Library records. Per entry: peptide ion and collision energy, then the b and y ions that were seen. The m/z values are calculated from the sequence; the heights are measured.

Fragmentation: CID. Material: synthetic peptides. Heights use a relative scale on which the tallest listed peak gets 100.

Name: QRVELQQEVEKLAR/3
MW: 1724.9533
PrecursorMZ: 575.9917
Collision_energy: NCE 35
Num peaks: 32
175.119 30 y1
180.124 1 y3^2+
244.171 14 y4^2+
246.156 15 y2
257.143 20 b4^2+
285.167 13 b2
358.227 14 y6^2+
359.240 23 y3
377.714 13 b6^2+
384.235 17 b3
422.748 6 y7^2+
487.335 100 y4
506.265 23 b8^2+
513.278 18 b4
550.807 19 y9^2+
607.349 16 y10^2+
616.378 44 y5
620.320 13 b10^2+
626.362 14 b5
684.367 4 b11^2+
715.446 36 y6
721.404 14 y12^2+
754.421 37 b6
776.428 24 b13^2+
799.455 5 y13^2+
844.489 22 y7
882.479 5 b7
972.547 9 y8
1011.522 10 b8
1100.606 1 y9
1110.590 5 b9
1239.633 2 b10

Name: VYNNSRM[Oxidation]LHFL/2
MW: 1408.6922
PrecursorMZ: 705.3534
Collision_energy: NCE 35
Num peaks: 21
263.139 1 b2
279.170 5 y2
416.229 10 y3
460.245 6 y7^2+
491.225 1 b4
517.266 14 y8^2+
529.313 4 y4
566.272 67 b9^2+
574.287 100 y9^2+
578.257 1 b5
639.806 75 b10^2+
655.819 11 y10^2+
676.349 6 y5
734.358 1 b6
832.450 3 y6
881.393 2 b7
919.482 4 y7
994.477 22 b8
1033.525 1 y8
1131.536 4 b9
1147.568 2 y9

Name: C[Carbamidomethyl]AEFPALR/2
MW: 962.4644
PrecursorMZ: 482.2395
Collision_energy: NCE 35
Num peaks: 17
175.119 3 y1
228.650 2 y4^2+
232.075 35 b2
288.203 1 y2
302.184 1 y5^2+
359.240 7 y3
361.118 58 b3
366.706 1 y6^2+
402.224 1 y7^2+
456.293 92 y4
508.186 22 b4
603.361 70 y5
605.239 2 b5
676.276 1 b6
732.404 100 y6
789.360 5 b7
803.441 5 y7

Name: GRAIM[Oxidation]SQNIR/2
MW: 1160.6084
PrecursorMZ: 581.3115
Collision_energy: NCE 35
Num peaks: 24
175.119 48 y1
214.130 43 b2
285.167 16 b3
288.203 27 y2
309.172 3 y5^2+
382.690 11 y6^2+
398.251 27 b4
402.246 28 y3
437.714 18 b8^2+
439.232 30 y7^2+
474.750 20 y8^2+
494.256 53 b9^2+
530.305 26 y4
545.286 52 b5
552.801 34 y9^2+
617.337 92 y5
632.318 16 b6
760.377 38 b7
764.372 75 y6
874.420 58 b8
877.456 38 y7
948.493 98 y8
987.504 100 b9
1104.594 1 y9

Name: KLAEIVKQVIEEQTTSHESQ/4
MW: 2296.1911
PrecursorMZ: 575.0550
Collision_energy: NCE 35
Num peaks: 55
234.108 9 y2
242.186 2 b2
261.509 2 b7^3+
278.179 1 b5^2+
294.125 1 y5^2+
304.196 1 b8^3+
313.223 2 b3
337.218 1 b9^3+
344.648 5 y6^2+
363.151 5 y3
391.760 2 b7^2+
395.172 14 y7^2+
442.266 15 b4
459.202 14 y8^2+
460.941 33 b12^3+
500.210 13 y4
503.628 17 b13^3+
505.324 28 b9^2+
523.723 10 y9^2+
555.350 18 b5
570.993 1 b15^3+
581.623 2 y15^3+
587.242 22 y5
588.244 12 y10^2+
619.318 3 y16^3+
626.387 37 b11^2+
644.786 1 y11^2+
645.690 27 b17^3+
654.419 17 b6
662.332 3 y17^3+
688.290 35 y6
690.909 39 b12^2+
694.320 4 y12^2+
723.706 15 y19^3+
754.938 31 b13^2+
758.350 2 y13^2+
782.513 8 b7
789.337 100 y7
805.462 18 b14^2+
822.397 2 y14^2+
855.985 4 b15^2+
899.501 3 b16^2+
910.572 1 b8
917.396 5 y8
928.473 1 y16^2+
968.031 3 b17^2+
992.995 1 y17^2+
1009.640 1 b9
1028.513 1 y18^2+
1032.552 4 b18^2+
1046.438 1 y9
1122.724 1 b10
1175.481 1 y10
1251.767 1 b11
1288.565 1 y11

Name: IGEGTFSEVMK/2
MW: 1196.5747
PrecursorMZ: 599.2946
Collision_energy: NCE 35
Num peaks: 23
171.113 3 b2
278.153 14 y2
300.155 16 b3
357.177 6 b4
370.686 1 y6^2+
377.222 12 y3
421.210 1 y7^2+
449.721 1 y8^2+
458.225 9 b5
506.264 18 y4
514.242 16 y9^2+
542.753 13 y10^2+
593.296 37 y5
605.293 1 b6
692.325 2 b7
740.365 75 y6
821.368 4 b8
841.412 33 y7
898.434 100 y8
920.436 12 b9
1027.476 37 y9
1051.476 12 b10
1084.498 60 y10

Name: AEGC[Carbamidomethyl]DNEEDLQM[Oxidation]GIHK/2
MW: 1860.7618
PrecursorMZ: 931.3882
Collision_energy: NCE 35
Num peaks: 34
258.108 1 b3
284.172 6 y2
397.256 2 y3
418.139 3 b4
454.277 14 y4
479.245 1 y8^2+
533.166 14 b5
601.313 18 y5
608.287 1 y10^2+
647.209 5 b6
665.309 13 y11^2+
722.822 4 y12^2+
729.371 17 y6
776.252 12 b7
802.838 15 y13^2+
831.348 100 y14^2+
842.455 56 y7
858.335 25 b15^2+
895.870 6 y15^2+
905.294 12 b8
957.482 33 y8
1020.321 32 b9
1086.525 37 y9
1133.405 11 b10
1215.567 14 y10
1261.464 9 b11
1329.610 34 y11
1408.499 7 b12
1444.637 13 y12
1465.521 2 b13
1578.605 12 b14
1604.668 1 y13
1661.689 1 y14
1715.664 4 b15

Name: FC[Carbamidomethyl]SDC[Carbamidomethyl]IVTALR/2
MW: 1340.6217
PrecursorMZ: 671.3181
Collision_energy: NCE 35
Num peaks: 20
280.182 5 y5^2+
288.203 9 y2
308.106 27 b2
359.240 12 y3
395.138 11 b3
416.739 1 y7^2+
460.288 45 y4
474.253 2 y8^2+
510.165 14 b4
559.356 37 y5
597.784 22 y10^2+
783.280 10 b6
832.471 19 y7
882.348 18 b7
947.498 23 y8
983.396 4 b8
1034.530 100 y9
1054.433 5 b9
1167.517 7 b10
1194.561 4 y10

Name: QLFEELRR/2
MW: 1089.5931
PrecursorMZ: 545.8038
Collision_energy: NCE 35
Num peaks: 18
175.119 66 y1
242.150 68 b2
287.177 26 y4^2+
331.220 7 y2
351.698 10 y5^2+
389.218 17 b3
425.233 41 y6^2+
444.304 63 y3
458.748 16 b7^2+
481.775 39 y7^2+
518.261 33 b4
573.347 45 y4
647.304 11 b5
702.389 19 y5
760.388 3 b6
849.458 40 y6
916.489 100 b7
962.542 11 y7

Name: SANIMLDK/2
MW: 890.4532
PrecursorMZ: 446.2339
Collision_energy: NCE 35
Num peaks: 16
147.113 3 y1
159.076 20 b2
262.140 9 y2
273.119 7 b3
310.178 1 y5^2+
367.199 13 y6^2+
375.224 12 y3
386.203 16 b4
402.718 2 y7^2+
506.264 39 y4
517.244 6 b5
619.348 23 y5
630.328 5 b6
733.391 100 y6
745.355 6 b7
804.428 2 y7

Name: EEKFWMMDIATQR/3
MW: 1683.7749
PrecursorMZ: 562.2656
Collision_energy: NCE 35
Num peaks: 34
159.092 1 immonium W
175.119 6 y1
202.616 2 y3^2+
238.135 2 y4^2+
259.092 4 b2
267.632 2 b4^2+
303.178 8 y2
352.190 4 y6^2+
387.187 5 b3
404.225 27 y3
417.711 10 y7^2+
475.262 59 y4
483.231 13 y8^2+
491.712 14 b7^2+
534.256 100 b4
549.225 23 b8^2+
576.270 2 y9^2+
588.346 13 y5
605.767 9 b9^2+
641.286 11 b10^2+
691.810 4 b11^2+
703.373 27 y6
713.852 5 y11^2+
720.335 8 b5
755.839 4 b12^2+
778.373 9 y12^2+
834.414 16 y7
851.376 4 b6
965.454 2 y8
982.416 1 b7
1097.443 2 b8
1151.534 1 y9
1210.527 1 b9
1281.564 1 b10

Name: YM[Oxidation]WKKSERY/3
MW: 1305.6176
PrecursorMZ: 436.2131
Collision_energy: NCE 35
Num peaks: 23
182.081 2 y1
234.116 1 y3^2+
277.632 3 y4^2+
311.106 12 b2
313.144 2 b4^2+
338.182 6 y2
341.680 16 y5^2+
377.191 18 b5^2+
405.727 9 y6^2+
420.707 4 b6^2+
467.225 8 y3
485.229 1 b7^2+
497.185 4 b3
498.767 100 y7^2+
554.257 40 y4
563.279 9 b8^2+
572.284 62 y8^2+
625.280 1 b4
682.352 13 y5
753.375 2 b5
810.447 1 y6
969.450 1 b7
996.526 1 y7